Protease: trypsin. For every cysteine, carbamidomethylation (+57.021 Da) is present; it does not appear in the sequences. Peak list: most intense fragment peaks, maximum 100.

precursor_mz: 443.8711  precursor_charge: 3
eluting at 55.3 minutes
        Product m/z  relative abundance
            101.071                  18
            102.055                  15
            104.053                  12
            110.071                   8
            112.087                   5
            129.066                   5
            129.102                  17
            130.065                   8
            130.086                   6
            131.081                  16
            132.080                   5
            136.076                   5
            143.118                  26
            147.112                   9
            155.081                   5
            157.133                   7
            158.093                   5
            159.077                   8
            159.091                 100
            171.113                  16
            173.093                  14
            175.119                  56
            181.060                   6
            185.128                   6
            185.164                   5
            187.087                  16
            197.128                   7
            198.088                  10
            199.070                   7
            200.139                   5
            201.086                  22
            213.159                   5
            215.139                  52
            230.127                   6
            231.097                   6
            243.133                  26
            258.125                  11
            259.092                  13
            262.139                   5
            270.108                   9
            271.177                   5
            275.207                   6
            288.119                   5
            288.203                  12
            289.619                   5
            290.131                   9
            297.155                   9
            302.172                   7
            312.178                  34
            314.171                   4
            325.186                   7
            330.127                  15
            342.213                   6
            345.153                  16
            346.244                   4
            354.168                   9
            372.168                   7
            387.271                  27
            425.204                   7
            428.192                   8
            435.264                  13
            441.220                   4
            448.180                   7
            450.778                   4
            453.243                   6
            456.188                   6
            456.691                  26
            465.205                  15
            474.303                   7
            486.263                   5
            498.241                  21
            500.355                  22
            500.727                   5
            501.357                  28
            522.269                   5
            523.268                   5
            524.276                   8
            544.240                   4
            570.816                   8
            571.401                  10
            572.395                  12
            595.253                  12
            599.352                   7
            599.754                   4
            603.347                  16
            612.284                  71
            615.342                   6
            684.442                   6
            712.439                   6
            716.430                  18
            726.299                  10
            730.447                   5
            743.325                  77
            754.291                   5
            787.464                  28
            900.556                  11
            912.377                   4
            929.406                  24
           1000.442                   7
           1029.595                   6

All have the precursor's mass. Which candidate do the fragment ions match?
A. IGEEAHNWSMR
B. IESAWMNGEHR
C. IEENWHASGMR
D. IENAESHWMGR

(B)
Tally of matched b and y ions: 2 for A, 13 for B, 3 for C and 3 for D.

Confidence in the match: secure, 99%
Ions assigned: 102.06 is Imm-E; 104.05 is Imm-M; 110.07 is Imm-H; 112.09 is Imm-R-NH3; 131.08 is int. SA-CO; 158.09 is y1-NH3; 159.08 is int. SA; 159.09 is Imm-W; 175.12 is y1; 215.14 is a2; 230.13 is int. AW-CO; 243.13 is b2; 258.13 is int. AW; 270.11 is int. ESA-H2O; 288.12 is int. ESA; 302.17 is a3; 312.18 is y2; 345.15 is int. SAW; 372.17 is y6 2+; 441.22 is y3; 456.69 is y7-NH3 2+; 465.21 is y7 2+; 498.24 is y4; 500.73 is y8 2+; 544.24 is y9 2+; 595.25 is y5-NH3; 599.75 is y10-H2O 2+; 612.28 is y5; 726.30 is y6-NH3; 743.33 is y6; 912.38 is y7-NH3; 929.41 is y7; 1000.44 is y8